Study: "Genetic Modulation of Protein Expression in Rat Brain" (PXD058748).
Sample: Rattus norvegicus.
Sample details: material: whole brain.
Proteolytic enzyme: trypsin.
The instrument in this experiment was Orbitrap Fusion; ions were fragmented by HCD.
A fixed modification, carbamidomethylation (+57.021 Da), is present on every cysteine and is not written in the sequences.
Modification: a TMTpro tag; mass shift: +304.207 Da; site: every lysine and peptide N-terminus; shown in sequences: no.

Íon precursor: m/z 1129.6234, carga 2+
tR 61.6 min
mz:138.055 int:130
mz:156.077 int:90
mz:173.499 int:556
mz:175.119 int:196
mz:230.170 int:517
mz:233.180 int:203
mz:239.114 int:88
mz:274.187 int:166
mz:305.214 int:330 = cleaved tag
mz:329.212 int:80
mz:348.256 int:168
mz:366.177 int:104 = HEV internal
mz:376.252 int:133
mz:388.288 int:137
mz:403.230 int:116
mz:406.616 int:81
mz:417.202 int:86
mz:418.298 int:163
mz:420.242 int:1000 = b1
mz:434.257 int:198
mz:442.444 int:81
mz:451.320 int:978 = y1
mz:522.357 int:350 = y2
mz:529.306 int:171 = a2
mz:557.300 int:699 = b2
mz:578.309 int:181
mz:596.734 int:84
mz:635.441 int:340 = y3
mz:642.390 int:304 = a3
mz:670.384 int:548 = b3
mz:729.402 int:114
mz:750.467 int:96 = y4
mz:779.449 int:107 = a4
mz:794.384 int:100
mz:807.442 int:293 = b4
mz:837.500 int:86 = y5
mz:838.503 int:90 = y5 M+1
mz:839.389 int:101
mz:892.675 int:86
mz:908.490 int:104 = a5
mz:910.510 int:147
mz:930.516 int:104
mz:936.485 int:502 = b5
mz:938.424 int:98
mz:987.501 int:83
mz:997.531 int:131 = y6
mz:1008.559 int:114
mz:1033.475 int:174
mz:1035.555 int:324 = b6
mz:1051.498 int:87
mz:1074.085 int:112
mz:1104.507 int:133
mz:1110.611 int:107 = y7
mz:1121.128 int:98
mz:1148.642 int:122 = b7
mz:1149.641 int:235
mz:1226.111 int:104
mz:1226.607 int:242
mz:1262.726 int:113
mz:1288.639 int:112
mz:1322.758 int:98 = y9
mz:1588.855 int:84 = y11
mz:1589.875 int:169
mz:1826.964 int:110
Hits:
1. DHLHEVLLCSDLAK, probability 99%
Formula: C87[13C]14H166N22[15N]4O29S; Theoretical neutral mass: 2257.2386 Da; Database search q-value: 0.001; Observed mass: 2257.232 Da; Order not fixed by the main ion series: none